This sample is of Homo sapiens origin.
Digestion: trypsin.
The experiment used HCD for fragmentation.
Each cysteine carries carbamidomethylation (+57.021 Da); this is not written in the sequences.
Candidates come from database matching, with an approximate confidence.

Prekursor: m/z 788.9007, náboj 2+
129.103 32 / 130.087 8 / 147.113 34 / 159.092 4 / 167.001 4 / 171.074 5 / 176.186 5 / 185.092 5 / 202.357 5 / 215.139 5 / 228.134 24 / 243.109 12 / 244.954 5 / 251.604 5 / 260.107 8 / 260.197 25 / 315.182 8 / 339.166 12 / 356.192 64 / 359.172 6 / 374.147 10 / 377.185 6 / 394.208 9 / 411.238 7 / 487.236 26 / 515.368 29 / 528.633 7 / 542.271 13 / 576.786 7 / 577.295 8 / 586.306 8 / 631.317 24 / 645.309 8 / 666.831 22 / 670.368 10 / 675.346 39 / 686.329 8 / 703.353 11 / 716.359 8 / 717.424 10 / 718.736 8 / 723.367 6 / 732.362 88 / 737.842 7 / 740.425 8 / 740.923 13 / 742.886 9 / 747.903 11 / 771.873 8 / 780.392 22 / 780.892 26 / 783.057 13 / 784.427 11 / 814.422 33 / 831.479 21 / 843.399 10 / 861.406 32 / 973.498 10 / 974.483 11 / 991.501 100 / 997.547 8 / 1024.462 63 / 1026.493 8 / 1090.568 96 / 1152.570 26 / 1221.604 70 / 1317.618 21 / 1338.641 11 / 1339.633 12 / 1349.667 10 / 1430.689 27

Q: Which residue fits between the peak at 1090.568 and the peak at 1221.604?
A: The observed gap, 131.036, agrees with the residue mass of methionine (M), 131.040.

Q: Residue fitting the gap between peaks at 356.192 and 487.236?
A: The distance between the peaks is 131.044, which fits the residue mass of methionine (M), 131.040.

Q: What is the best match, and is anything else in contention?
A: INQMVCNSDRVLK (99%)

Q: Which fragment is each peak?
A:
991.501	y8
1090.568	y9
732.362	y12 2+
1221.604	y10
356.192	b3
675.346	y11 2+
147.113	y1
129.103	y1-H2O
515.368	y4
1430.689	b12
780.892	precursor-NH3 2+ M+1
487.236	b4
260.197	y2
228.134	b2
780.392	precursor-NH3 2+
666.831	y11-NH3 2+
831.479	y7
1317.618	b11
339.166	b3-NH3
243.109	internal NQ
974.483	y8-NH3
973.498	y8-H2O
717.424	y6
1349.667	y11
260.107	internal QM
130.087	y1-NH3
586.306	b5
723.367	y12-H2O 2+

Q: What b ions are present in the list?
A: b2, b3, b4, b5, b11 and b12.

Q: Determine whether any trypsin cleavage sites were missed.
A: Number missed: 1, directly after R10.

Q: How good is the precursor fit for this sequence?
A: Error +0.5 ppm vs. calculated m/z 788.9003.